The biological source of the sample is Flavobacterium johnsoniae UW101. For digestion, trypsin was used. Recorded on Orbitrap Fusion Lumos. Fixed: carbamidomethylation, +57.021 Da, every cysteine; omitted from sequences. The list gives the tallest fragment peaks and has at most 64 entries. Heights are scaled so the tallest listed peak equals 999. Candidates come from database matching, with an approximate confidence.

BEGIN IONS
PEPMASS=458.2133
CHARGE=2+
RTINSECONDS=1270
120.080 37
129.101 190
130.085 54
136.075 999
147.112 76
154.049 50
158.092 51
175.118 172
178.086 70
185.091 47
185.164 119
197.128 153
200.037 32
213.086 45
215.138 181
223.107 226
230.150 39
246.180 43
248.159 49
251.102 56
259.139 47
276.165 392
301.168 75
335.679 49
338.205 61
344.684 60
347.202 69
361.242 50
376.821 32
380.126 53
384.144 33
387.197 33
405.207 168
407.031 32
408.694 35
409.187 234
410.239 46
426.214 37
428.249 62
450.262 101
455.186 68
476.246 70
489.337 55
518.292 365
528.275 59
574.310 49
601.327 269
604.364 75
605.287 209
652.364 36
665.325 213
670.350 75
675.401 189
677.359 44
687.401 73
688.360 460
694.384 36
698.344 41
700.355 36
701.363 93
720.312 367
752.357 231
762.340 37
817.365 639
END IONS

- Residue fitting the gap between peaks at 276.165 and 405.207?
  The gap amounts to 129.042; the matching residue is glutamate (E) at residue mass 129.043.

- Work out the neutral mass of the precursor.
  Result 914.412 Da; calc: (m/z − 1.00728) × 2.

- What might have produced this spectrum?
  #1 YSM[+15.9949]LETR (prob. 0.99)

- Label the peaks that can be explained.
  * 136.075 = imm Y
* 158.092 = y1-NH3
* 175.118 = y1
* 223.107 = a2
* 251.102 = b2
* 259.139 = y2-NH3
* 276.165 = y2
* 380.126 = b3-H2O
* 387.197 = y3-H2O
* 405.207 = y3
* 426.214 = precursor-CH4SO++
* 518.292 = y4
* 601.327 = y5-CH4SO
* 665.325 = y5
* 688.360 = y6-CH4SO
* 752.357 = y6

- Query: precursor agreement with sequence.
  The calculated value is m/z 458.2157, and the resulting error is -5.2 ppm.

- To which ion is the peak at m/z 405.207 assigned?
  The peak at m/z 405.207 belongs to y3, i.e. the last 3 residues (ETR), charge 1+.

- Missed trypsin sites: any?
  Count: 0.

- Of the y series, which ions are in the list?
  y1, y2, y3, y4, y5 and y6.